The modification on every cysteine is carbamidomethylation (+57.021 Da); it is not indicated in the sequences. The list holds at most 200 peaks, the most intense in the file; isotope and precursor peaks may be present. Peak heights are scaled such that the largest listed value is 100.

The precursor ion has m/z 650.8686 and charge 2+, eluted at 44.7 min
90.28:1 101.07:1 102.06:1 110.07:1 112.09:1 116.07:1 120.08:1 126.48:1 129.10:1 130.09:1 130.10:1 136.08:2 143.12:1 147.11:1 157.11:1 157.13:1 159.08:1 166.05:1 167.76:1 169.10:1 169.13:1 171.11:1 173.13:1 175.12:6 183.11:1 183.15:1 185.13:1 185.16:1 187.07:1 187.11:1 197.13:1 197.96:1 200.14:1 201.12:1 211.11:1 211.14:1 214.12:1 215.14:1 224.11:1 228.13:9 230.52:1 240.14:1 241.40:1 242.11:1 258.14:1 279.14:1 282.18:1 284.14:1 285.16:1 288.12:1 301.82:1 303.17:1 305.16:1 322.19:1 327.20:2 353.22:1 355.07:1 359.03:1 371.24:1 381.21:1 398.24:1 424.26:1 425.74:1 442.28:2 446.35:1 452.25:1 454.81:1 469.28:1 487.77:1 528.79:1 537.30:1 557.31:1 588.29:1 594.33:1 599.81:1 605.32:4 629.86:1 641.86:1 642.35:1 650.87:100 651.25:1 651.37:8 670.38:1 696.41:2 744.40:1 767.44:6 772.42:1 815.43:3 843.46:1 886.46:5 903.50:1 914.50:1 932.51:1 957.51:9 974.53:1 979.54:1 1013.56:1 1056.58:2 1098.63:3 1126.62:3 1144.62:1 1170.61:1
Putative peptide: LNVAAARPWFR
Confidence: 0.99
Modifications: none
Mass error: +2.0 ppm
Explained intensity: 82%
Cleavages seen: 9 of 10
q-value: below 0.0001
Source protein: GTP-binding protein (SMACR_03175, A0A8S9A3C1)
Residues: 373-383
Species: Sordaria macrospora
Neutral mass: 1299.723 Da
Fragment ions: precursor^2 650.87; y8-NH3 957.51; b2 228.13; precursor^2+i 651.37; y1 175.12; y7-NH3 886.46; y4 605.32; b10 1126.62; y6-NH3 815.43; y9-NH3 1056.58; b7 696.41; b3 327.20; y10^2 594.33; y9^2 537.30; precursor-NH3^2 642.35; y5-NH3 744.40; b2-NH3 211.11; imm. F 120.08; imm. R-NH3 112.09; internal-NV 214.12; precursor-H2O^2 641.86; y10-NH3 1170.61; b9 979.54; y8 974.53; y4-NH3 588.29; b4 398.24; internal-NVA 285.16; y2 322.19; y7^2 452.25; y8^2 487.77; a2 200.14; y7 903.50; y2-NH3 305.16; internal-VA 171.11; b5 469.28; y9-NH3^2 528.79; y5^2 381.21; internal-PW 284.14; internal-VA-CO 143.12; y1-H2O 157.11

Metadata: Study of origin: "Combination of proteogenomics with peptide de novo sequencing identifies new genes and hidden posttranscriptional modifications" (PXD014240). Species sampled: Sordaria macrospora. Recorded for this sample: strain: R19027 (wild type); genotype: wild type; genome: PRJNA391581; material: mycelium; time: 7 days; medium: BMM liquid medium; method: trypsin digestion, pH 8. The proteins had been digested by trypsin.